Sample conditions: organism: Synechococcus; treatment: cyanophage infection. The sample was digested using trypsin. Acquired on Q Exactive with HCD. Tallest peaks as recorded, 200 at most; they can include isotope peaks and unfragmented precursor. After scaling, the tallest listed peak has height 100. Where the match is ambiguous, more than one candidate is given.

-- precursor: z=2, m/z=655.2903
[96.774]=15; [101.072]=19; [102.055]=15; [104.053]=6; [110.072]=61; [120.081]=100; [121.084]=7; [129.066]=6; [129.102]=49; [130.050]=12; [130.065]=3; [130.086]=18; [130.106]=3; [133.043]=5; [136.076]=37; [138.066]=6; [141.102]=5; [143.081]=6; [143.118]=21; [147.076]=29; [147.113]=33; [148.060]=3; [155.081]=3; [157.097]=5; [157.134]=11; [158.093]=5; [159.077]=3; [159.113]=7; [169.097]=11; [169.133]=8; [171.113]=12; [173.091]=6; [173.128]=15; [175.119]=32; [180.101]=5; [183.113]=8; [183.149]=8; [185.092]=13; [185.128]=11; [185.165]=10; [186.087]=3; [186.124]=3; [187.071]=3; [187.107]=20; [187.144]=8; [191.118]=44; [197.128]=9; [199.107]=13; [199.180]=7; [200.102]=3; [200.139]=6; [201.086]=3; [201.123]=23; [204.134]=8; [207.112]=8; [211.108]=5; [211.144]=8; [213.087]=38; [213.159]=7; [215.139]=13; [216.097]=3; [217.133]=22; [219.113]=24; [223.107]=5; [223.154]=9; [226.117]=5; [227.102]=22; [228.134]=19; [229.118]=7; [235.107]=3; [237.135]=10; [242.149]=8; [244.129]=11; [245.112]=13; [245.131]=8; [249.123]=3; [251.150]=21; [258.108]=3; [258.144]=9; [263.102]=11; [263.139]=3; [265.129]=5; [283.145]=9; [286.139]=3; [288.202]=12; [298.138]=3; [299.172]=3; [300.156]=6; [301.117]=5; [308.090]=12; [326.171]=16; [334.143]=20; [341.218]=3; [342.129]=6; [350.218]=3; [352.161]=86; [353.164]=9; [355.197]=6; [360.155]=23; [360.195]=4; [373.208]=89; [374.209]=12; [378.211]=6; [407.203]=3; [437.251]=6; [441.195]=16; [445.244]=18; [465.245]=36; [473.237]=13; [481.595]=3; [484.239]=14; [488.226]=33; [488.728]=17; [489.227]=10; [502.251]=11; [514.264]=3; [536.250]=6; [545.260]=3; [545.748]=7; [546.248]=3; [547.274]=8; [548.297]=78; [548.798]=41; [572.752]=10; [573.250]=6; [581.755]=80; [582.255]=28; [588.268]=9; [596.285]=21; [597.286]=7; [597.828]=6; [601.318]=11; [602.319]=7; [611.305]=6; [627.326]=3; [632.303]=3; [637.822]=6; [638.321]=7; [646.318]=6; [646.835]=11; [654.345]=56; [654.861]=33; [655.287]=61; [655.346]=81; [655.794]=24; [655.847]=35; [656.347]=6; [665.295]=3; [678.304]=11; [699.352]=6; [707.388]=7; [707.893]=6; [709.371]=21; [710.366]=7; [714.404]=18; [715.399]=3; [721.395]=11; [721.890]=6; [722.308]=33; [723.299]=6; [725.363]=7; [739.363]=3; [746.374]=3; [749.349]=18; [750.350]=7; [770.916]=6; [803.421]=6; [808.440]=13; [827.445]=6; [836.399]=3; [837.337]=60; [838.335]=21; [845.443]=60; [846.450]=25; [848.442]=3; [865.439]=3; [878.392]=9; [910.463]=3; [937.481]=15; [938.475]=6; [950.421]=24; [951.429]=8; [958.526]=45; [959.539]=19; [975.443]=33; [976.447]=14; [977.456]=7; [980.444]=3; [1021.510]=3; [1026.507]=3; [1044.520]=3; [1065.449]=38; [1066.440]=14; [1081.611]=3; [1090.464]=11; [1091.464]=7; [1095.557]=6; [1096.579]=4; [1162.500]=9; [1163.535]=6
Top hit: FPDLN(+0.98)GEETMR
Estimated confidence: 99%
Also possible: none found
Elemental formula: C55H84N14O21S
Monoisotopic mass: 1308.5656 Da
Precursor error: +0.3 ppm
Bonds covered: 9 of 10
Residues the ladder does not order: T9-M10
Fragment annotation: 120.081 (Imm-F), 581.755 (y10²⁺), 655.287 (p²⁺), 837.337 (y7), 1065.449 (y9), 722.308 (y6), 175.119 (y1), 582.255 (y10²⁺ M+1), 655.794 (p²⁺ M+1), 950.421 (y8), 360.155 (b3), 217.133 (a2), 838.335 (y7 M+1), 445.244 (a4), 326.171 (internal-PDL), 441.195 (internal-PDLN(+0.98)), 102.055 (Imm-E), 473.237 (b4), 572.752 (y10-H2O²⁺), 1162.500 (y10), 588.268 (b5), 951.429 (y8 M+1), 121.084 (Imm-F M+1), 104.053 (Imm-M), 536.250 (y4), 573.250 (y10-H2O²⁺ M+1), 158.093 (y1-NH3), 286.139 (internal-LN(+0.98)G), 665.295 (y5), 407.203 (y3)